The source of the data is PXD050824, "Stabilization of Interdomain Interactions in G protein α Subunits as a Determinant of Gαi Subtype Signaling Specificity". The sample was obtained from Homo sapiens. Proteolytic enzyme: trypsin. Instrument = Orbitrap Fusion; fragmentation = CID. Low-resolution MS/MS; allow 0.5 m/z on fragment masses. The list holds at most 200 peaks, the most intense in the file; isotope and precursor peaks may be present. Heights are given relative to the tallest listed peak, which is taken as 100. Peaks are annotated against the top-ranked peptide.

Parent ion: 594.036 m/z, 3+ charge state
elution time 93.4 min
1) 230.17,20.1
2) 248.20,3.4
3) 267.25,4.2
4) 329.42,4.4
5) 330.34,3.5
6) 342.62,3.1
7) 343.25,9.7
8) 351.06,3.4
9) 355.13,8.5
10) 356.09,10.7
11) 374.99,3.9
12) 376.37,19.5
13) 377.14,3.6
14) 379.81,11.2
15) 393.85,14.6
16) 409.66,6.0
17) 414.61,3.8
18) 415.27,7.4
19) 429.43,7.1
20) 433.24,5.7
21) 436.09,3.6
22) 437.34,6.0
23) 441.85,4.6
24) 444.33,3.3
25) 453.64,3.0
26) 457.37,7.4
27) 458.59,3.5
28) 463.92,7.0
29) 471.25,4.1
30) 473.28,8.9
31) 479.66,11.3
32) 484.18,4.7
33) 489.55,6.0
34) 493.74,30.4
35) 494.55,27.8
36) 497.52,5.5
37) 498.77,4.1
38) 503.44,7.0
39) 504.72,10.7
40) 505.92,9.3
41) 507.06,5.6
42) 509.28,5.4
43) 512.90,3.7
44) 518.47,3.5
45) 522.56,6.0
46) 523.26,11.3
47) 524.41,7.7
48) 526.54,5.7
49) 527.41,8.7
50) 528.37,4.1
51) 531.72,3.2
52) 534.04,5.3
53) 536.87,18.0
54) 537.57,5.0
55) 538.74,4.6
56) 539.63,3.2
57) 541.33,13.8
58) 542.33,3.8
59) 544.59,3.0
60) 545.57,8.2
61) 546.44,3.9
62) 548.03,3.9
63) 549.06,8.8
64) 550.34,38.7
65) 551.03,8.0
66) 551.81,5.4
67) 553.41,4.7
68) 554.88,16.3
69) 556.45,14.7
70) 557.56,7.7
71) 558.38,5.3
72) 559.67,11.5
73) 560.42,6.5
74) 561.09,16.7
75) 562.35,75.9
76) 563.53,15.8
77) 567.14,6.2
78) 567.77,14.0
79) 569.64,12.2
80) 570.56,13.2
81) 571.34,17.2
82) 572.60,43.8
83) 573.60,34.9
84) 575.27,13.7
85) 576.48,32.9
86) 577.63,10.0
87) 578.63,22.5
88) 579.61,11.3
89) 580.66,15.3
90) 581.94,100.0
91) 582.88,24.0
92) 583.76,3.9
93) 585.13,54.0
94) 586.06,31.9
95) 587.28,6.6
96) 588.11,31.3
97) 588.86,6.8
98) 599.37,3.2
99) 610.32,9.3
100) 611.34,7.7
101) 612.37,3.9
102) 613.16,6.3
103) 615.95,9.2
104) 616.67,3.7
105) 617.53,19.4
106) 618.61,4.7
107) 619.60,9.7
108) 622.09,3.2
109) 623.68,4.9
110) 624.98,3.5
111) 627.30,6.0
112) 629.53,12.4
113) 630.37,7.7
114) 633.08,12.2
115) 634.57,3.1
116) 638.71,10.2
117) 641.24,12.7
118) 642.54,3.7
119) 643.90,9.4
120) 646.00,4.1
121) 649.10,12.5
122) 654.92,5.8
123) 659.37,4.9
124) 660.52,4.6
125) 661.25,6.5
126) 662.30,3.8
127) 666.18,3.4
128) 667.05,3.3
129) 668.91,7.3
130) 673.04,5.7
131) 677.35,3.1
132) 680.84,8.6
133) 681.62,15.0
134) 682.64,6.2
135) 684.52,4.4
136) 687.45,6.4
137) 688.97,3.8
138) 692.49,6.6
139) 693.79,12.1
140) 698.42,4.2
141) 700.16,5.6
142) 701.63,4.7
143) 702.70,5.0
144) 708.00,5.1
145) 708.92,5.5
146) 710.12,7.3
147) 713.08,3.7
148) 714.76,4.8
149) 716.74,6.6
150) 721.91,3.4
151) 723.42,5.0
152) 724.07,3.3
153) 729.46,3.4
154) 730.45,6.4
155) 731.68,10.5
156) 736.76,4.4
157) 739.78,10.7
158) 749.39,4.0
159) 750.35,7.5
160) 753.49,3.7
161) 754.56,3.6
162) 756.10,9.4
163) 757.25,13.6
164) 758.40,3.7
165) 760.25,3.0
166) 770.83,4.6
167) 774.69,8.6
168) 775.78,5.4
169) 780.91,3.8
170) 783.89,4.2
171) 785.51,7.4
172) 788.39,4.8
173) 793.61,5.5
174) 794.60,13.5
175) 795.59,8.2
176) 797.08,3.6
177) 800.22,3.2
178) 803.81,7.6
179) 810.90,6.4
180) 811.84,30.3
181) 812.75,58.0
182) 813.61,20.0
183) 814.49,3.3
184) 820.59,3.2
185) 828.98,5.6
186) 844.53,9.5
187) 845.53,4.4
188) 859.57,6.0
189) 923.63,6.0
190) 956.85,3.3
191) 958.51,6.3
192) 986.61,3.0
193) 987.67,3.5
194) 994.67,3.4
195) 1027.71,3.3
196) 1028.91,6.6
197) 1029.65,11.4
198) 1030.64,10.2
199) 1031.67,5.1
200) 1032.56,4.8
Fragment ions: y1 at 376.37; y2 at 523.26; y3 at 610.32; y5 at 794.60; y6 at 923.63; y7 at 994.67; b3^2 at 393.85; b5 at 986.61; b5^2 at 493.74; b6^2 at 550.34; b8^2 at 629.53; precursor-H2O^3 at 588.11; y5 iso1 at 795.59
Plausible peptides:
  [TMT6plex]-K[TMT6plex]AQAELASFK[TMT6plex]	99%
PTMs: a TMT 6/10/11-plex tag on the N-terminus, a TMT 6/10/11-plex tag on K1 and a TMT 6/10/11-plex tag on K10 | Calculated mass: 1779.0863 Da | Cleavages seen: 7 of 9 | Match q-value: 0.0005 | Species: Homo sapiens | Measured neutral mass: 1779.086 Da | Residues whose order the peaks leave open: K1-Q3